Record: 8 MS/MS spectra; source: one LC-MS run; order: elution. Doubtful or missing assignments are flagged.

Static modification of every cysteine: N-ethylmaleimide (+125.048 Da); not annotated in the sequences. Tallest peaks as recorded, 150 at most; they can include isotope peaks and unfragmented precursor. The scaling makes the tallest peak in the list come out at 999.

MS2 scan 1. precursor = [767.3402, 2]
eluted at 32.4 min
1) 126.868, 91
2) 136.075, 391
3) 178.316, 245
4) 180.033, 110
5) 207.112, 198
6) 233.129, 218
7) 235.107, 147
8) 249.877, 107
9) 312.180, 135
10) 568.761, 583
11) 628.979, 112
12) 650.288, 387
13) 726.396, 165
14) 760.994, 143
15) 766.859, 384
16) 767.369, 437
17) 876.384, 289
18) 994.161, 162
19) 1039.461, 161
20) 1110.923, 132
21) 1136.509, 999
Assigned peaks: -
Peptide: none found
Precursor neutral mass: 1532.666 Da

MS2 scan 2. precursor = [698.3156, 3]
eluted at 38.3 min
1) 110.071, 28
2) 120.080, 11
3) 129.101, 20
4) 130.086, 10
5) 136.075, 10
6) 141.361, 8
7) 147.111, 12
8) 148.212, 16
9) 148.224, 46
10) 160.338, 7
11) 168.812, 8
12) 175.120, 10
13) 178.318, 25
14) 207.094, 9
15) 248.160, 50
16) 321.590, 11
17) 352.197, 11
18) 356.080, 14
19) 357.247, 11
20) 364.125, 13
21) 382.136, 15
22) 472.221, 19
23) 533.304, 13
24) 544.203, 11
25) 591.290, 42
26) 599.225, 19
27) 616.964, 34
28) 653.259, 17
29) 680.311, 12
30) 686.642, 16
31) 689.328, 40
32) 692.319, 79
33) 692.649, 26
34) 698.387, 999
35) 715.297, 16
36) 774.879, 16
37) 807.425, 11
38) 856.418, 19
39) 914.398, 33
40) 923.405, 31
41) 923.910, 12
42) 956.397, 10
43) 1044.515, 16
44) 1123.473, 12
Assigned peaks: imm. H at 110.071, y1-H2O at 129.101, y1-NH3 at 130.086, imm. Y at 136.075, y1 at 147.111, y2 at 248.160, b3-H2O at 364.125, b3 at 382.136, y5 at 533.304, y15+++ at 616.964, precursor-H2O+++ at 692.319, precursor-H2O+++ 13C at 692.649, y13++ at 774.879, y7 at 807.425, y14++ at 856.418, b15-H2O++ at 914.398, b15++ at 923.405, b15++ 13C at 923.910, b9 at 1123.473
Peptide: EDHYTYSINYHHLGDTK (90%)
Theoretical neutral mass: 2091.9286 Da
Precursor neutral mass: 2091.925 Da

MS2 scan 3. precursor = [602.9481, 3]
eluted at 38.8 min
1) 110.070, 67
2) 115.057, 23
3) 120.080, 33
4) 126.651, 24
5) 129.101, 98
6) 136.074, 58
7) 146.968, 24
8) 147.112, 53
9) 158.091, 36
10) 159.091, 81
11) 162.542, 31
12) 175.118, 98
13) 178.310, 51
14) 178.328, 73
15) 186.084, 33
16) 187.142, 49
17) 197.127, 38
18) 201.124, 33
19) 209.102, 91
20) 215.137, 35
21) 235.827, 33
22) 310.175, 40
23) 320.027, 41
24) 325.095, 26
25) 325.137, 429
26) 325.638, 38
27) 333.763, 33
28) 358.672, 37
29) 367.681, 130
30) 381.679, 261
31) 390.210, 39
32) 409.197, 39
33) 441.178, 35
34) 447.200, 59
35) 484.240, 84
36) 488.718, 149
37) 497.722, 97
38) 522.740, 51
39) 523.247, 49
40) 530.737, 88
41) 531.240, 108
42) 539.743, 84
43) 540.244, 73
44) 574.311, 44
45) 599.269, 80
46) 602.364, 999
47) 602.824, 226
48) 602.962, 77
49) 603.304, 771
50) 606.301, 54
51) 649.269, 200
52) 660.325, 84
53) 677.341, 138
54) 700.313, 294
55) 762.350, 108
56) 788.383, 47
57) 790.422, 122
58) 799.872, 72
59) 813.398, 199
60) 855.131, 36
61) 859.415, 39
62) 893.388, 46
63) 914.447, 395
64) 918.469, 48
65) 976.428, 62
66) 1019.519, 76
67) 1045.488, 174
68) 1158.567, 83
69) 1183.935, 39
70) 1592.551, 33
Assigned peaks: -
Peptide: no confident match
Precursor neutral mass: 1805.822 Da

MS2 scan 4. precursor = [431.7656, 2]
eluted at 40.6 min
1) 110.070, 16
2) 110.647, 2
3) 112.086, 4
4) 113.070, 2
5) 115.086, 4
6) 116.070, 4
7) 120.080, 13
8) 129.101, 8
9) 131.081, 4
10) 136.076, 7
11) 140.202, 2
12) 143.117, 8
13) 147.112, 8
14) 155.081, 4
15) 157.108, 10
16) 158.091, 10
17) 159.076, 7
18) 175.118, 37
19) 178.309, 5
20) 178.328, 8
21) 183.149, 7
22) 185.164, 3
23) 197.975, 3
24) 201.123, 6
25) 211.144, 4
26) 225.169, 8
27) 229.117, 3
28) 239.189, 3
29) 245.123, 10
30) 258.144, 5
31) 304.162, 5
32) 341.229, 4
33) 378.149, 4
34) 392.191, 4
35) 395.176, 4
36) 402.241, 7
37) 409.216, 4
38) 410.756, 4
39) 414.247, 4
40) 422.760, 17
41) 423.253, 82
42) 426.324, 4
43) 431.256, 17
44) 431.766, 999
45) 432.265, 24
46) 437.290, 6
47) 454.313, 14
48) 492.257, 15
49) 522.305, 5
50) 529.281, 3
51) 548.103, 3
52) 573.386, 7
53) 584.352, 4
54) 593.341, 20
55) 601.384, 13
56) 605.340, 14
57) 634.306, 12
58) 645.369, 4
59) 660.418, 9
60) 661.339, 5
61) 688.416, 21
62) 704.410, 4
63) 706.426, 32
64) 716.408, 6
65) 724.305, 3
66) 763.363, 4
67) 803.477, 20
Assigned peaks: imm. R-NH3 at 112.086, imm. F at 120.080, y1-H2O at 157.108, y1-NH3 at 158.091, y1 at 175.118, y2-NH3 at 245.123, b3 at 341.229, y3-NH3 at 392.191, y3 at 409.216, precursor-H2O++ at 422.760, precursor-NH3++ at 423.253, precursor++ at 431.766, precursor++ 13C at 432.265, b4-NH3 at 437.290, b4 at 454.313, y4 at 522.305, a5 at 573.386, b5-NH3 at 584.352, y5 at 593.341, b5 at 601.384, a6 at 660.418, b6 at 688.416, y6 at 706.426
Peptide: RLAIFSR (90%)
Theoretical neutral mass: 861.5185 Da
Precursor neutral mass: 861.517 Da

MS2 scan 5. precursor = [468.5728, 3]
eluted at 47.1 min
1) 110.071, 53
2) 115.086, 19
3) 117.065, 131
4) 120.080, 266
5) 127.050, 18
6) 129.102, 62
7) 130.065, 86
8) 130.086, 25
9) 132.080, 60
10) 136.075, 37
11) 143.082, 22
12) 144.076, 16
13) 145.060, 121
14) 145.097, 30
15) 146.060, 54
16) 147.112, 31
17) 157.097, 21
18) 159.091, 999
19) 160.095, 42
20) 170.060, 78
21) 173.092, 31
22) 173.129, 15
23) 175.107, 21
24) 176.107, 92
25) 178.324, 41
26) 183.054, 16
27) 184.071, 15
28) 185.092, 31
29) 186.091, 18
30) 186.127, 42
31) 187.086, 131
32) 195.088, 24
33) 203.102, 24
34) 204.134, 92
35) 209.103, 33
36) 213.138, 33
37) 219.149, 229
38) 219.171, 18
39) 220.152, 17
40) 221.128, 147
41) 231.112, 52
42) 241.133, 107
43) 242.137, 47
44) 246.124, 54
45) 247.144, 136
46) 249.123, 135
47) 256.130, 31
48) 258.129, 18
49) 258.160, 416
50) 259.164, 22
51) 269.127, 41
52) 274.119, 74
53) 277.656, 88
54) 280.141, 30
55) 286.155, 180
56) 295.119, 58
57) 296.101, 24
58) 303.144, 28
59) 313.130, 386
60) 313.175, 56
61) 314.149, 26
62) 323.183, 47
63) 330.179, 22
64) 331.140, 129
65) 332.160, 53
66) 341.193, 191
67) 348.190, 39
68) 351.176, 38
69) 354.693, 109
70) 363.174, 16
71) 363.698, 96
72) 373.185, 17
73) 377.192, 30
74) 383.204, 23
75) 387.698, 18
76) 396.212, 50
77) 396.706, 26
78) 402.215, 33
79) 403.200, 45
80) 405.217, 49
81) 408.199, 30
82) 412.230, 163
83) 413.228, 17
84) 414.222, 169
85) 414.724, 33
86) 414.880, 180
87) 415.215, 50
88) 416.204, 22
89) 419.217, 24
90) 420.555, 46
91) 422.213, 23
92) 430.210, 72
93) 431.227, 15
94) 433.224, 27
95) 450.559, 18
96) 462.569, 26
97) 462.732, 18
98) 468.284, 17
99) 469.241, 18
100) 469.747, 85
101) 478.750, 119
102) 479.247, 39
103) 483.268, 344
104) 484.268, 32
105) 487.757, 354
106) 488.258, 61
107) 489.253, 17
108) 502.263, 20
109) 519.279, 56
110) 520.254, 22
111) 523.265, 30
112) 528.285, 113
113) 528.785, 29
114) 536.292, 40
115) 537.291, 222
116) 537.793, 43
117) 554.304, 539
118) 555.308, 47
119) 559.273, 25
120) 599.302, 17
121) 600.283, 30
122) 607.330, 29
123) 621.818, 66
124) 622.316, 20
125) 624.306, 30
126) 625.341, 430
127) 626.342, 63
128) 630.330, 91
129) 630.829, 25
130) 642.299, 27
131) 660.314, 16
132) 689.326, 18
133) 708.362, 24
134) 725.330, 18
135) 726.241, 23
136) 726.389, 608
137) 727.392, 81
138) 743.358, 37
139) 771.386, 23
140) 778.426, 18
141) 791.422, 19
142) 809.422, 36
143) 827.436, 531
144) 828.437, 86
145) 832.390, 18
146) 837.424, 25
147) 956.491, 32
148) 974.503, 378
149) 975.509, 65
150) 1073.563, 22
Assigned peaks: -
Peptide: no confident match
Precursor neutral mass: 1402.697 Da

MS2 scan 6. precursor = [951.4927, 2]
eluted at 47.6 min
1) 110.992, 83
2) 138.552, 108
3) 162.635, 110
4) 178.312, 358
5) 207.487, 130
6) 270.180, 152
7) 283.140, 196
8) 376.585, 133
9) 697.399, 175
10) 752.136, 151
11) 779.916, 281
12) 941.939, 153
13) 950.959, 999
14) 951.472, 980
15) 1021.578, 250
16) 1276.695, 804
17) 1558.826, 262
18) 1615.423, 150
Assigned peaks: int. PGQ at 283.140, y6 at 697.399, y15++ at 779.916, y9 at 1021.578, y12 at 1276.695, y15 at 1558.826
Peptide: NQTPGQPGTPNLPSQPLR (60%)
Precursor neutral mass: 1900.971 Da

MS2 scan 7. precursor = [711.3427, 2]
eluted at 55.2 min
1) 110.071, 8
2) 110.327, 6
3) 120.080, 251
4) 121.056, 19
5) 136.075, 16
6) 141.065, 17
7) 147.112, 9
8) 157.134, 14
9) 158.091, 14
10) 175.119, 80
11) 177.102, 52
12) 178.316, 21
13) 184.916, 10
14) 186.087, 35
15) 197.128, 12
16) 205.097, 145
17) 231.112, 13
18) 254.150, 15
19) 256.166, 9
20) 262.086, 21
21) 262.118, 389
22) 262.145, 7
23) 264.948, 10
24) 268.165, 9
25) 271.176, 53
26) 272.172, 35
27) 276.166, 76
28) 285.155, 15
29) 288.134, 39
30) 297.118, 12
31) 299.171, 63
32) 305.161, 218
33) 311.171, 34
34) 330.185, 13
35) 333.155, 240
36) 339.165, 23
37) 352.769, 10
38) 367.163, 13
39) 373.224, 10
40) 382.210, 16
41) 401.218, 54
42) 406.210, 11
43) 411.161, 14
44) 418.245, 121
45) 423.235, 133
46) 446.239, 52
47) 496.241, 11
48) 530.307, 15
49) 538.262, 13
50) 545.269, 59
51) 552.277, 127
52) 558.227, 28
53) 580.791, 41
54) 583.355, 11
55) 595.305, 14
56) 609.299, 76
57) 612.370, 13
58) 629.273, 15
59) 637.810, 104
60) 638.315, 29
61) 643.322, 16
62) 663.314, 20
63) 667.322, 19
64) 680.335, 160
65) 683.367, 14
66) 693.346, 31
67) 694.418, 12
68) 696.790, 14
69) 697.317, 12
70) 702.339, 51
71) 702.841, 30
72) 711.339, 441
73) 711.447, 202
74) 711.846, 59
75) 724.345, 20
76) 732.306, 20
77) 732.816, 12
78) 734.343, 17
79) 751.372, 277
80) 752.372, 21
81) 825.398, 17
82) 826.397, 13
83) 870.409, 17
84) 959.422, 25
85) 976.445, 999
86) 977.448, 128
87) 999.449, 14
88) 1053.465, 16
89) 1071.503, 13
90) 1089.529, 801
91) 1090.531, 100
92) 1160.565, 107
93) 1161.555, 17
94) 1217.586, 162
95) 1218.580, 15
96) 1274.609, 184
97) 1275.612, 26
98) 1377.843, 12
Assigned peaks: imm. F at 120.080, y1-NH3 at 158.091, y1 at 175.119, a2 at 177.102, int. GGA at 186.087, b2 at 205.097, b3 at 262.118, a4 at 305.161, b4 at 333.155, y9++ at 545.269, y10++ at 580.791, y11++ at 609.299, y12++ at 637.810, y12++ 13C at 638.315, precursor-H2O++ at 702.339, precursor-H2O++ 13C at 702.841, precursor++ at 711.339, precursor++ 13C at 711.846, y9 at 1089.529, y9 13C at 1090.531, y10 at 1160.565, y11 at 1217.586, y11 13C at 1218.580, y12 at 1274.609, y12 13C at 1275.612
Peptide: FGGAGKLDEAWDR (80%)
Precursor neutral mass: 1420.671 Da

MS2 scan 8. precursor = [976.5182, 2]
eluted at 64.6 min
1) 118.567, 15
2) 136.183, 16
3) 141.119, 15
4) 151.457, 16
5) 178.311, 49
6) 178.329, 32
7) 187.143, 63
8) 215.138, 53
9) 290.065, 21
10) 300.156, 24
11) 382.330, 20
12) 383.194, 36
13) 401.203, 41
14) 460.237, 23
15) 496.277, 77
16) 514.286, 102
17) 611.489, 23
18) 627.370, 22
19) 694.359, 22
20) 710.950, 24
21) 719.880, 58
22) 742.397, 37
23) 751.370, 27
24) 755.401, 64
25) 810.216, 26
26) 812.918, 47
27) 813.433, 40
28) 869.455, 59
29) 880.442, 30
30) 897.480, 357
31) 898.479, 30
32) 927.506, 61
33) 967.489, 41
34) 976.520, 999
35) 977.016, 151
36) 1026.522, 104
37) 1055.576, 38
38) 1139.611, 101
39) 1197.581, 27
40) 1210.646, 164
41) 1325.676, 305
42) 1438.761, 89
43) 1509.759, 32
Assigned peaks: -
Peptide: unknown
Precursor neutral mass: 1951.022 Da

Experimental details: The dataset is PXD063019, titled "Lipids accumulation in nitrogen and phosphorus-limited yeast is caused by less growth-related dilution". The study covers Yarrowia lipolytica and Rhodotorula toruloides. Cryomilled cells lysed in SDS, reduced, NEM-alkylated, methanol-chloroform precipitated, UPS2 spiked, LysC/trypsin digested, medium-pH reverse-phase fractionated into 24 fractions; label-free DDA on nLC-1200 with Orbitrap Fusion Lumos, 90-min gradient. Sample conditions: strain: IFO0880; material: cells; method: label-free data-dependent acquisition, Orbitrap Fusion Lumos. Digestion protease: trypsin. MS/MS fragmentation: HCD.